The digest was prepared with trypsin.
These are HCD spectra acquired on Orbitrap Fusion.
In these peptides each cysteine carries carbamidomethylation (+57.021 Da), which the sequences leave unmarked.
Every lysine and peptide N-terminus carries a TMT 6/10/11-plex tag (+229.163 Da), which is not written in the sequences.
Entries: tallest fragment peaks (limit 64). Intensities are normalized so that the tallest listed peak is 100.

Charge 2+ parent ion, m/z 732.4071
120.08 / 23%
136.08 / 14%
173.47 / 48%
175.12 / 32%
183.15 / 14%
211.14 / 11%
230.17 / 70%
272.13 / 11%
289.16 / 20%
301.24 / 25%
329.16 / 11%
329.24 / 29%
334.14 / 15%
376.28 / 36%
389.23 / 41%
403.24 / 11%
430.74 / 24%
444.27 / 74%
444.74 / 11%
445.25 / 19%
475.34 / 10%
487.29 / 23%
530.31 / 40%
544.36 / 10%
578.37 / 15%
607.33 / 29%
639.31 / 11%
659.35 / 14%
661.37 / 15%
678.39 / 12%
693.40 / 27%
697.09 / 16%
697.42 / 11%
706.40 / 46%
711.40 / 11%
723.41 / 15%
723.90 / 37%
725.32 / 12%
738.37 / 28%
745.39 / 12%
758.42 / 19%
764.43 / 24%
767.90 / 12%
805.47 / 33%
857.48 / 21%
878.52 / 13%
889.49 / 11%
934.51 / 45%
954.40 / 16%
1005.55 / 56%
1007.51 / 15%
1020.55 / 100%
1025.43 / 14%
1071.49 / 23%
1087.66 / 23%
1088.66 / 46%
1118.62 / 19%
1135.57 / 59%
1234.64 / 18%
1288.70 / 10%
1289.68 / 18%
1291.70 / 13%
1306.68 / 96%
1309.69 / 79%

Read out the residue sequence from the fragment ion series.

From precursor m/z 732.4071 and charge 2+, the neutral mass comes to 1462.800 Da.

y ions, from the C-terminus, starting at water plus a proton (19.018):
y1 175.12: +156.10 = R
y2 289.16: +114.04 = N
y? 530.31: +241.15 = tentatively L/I + Q, order unknown
y? 659.35: +129.04 = E
y? 758.42: +99.07 = V
y? 857.48: +99.06 = V
y? 1020.55: +163.07 = Y
y? 1135.57: +115.02 = D
Subtracting the last y ion from MH+: 328.24 = V with the terminal +229.16

b series from the N-terminal end, starting value H+ (1.007):
b1 329.24: +328.23 = V with the terminal +229.16
b2 444.27: +115.03 = D
b3 607.33: +163.06 = Y
b4 706.40: +99.07 = V
b5 805.47: +99.07 = V
b6 934.51: +129.04 = E
b7 1005.55: +71.04 = A
b8 1118.62: +113.07 = L/I
b10 1289.68: +171.06 = tentatively G + N, order unknown
(MH+ - H2O) less the final b ion: 156.12 = R

From b 1118.62, y 289.16 and the neutral mass: 57.03 = G

The match is VDYVVEAIGNR (calculated mass 1462.798 Da). The ladders do not distinguish L from I.

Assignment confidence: 99%
Ions assigned: 1020.55 y9; 444.27 b2; 230.17 whole tag; 1135.57 y10; 1005.55 b7; 706.40 b4; 934.51 b6; 530.31 y5; 723.90 precursor-NH3++; 805.47 b5; 175.12 y1; 607.33 b3; 329.24 b1; 301.24 a1; 857.48 y8; 289.16 y2; 758.42 y7; 1118.62 b8; 1289.68 b10; 723.41 precursor-H2O++; 659.35 y6; 136.08 immonium Y; 329.16 y3-NH3; 272.13 y2-NH3